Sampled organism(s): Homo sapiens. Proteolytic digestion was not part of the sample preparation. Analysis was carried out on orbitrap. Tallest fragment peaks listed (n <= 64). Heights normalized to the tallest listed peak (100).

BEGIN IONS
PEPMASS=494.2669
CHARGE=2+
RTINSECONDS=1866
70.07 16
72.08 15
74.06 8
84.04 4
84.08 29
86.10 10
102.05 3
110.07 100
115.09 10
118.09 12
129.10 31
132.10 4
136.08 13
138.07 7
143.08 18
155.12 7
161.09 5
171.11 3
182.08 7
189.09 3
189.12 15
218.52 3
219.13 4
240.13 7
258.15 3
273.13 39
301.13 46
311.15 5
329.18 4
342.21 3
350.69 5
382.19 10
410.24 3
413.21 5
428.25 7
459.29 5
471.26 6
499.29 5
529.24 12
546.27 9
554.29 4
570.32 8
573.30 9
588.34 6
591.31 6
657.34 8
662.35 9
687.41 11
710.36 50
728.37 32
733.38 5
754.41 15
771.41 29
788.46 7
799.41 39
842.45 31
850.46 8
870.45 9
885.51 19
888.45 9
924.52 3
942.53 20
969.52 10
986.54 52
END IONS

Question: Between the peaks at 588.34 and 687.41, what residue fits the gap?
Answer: Measured gap 99.07 versus residue mass 99.07: a match to valine (V).

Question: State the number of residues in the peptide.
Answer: A total of 9 residues.

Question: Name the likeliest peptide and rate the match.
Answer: HYVEKAAAV
ID confidence: confident

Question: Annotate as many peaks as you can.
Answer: {"118.09": "y1", "189.12": "y2", "459.29": "y5", "588.34": "y6", "687.41": "y7", "850.46": "y8", "301.13": "b2", "529.24": "b4", "657.34": "b5", "329.18": "b5^2", "728.37": "b6", "799.41": "b7", "870.45": "b8", "171.11": "y2-18", "570.32": "y6-18", "382.19": "b3-18", "710.36": "b6-18", "273.13": "a2", "771.41": "a7", "842.45": "a8", "115.09": "int AA-28", "143.08": "int AA", "240.13": "int EK-18", "258.15": "int EK", "342.21": "int KAAA", "428.25": "int VEKA", "72.08": "immonium V", "84.04": "immonium E-18", "84.08": "immonium K-17", "102.05": "immonium E", "110.07": "immonium H", "136.08": "immonium Y"}